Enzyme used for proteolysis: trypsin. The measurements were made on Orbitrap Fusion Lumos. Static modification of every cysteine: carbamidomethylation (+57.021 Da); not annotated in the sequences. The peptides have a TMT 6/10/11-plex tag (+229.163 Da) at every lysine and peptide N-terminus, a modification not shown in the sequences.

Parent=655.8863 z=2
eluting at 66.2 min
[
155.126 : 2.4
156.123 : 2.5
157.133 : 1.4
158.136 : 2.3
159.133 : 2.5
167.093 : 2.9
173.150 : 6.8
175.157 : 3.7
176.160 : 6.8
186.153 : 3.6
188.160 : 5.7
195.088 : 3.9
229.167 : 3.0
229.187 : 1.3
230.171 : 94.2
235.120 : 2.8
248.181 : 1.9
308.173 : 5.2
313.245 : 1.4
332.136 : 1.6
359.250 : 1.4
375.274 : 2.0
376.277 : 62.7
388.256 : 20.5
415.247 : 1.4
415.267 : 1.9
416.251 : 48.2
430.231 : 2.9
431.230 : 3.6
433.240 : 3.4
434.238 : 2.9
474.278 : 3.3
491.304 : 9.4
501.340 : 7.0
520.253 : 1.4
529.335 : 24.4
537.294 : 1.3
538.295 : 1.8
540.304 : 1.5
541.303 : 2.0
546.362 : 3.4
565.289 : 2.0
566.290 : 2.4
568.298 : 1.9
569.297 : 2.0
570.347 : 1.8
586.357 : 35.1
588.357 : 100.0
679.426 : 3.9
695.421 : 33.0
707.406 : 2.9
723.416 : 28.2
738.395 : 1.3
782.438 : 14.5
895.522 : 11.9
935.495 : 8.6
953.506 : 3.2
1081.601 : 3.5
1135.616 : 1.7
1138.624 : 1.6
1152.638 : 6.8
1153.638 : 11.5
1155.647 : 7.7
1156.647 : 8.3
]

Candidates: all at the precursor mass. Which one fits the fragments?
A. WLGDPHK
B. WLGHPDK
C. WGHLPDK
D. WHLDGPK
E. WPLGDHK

B, that is, WLGHPDK. A count of matched b and y ions gives 7 for A, 10 for B, 7 for C, 4 for D and 4 for E.

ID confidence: very strong, 99%
Fragment ions: {"internal GH-CO": 167.093, "internal GH": 195.088, "intact tag": 230.171, "internal HP": 235.120, "internal LGH": 308.173, "y1-NH3+": 359.250, "y1+": 376.277, "a1+": 388.256, "b1+": 416.251, "y2-NH3+": 474.278, "y2+": 491.304, "a2+": 501.340, "b2+": 529.335, "y3-H2O+": 570.347, "b3+": 586.357, "y3+": 588.357, "a4+": 695.421, "y4-H2O+": 707.406, "b4+": 723.416, "y5+": 782.438, "y6+": 895.522, "b6+": 935.495}